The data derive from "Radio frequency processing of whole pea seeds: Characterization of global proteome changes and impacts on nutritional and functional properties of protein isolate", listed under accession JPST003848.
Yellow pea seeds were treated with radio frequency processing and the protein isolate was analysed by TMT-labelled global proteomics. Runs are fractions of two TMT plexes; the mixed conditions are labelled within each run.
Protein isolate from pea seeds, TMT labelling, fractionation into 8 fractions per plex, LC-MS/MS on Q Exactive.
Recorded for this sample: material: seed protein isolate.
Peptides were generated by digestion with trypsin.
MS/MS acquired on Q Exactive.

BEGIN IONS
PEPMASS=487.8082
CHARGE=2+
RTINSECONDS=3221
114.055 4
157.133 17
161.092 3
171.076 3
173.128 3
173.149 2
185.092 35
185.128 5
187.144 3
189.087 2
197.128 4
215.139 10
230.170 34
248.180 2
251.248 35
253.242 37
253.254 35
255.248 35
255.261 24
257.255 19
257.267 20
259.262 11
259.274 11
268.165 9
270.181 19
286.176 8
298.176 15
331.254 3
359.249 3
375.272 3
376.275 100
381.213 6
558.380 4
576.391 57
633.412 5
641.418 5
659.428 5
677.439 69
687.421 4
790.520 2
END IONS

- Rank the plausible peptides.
  [Acetyl]-AAITSIK[TMT6plex] (0.99)

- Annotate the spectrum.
  b1 114.055, AI-CO internal 157.133, TS-CO internal 161.092, TS-H2O internal 171.076, b2 185.092, AI internal 185.128, IT-CO internal 187.144, TS internal 189.087, IT-H2O internal 197.128, IT internal 215.139, cleaved tag 230.170, AIT-H2O internal 268.165, a3 270.181, AIT internal 286.176, b3 298.176, y1-NH3 359.249, y1 376.275, b4-H2O 381.213, y3-H2O 558.380, y3 576.391, y4-H2O 659.428, y4 677.439, y5 790.520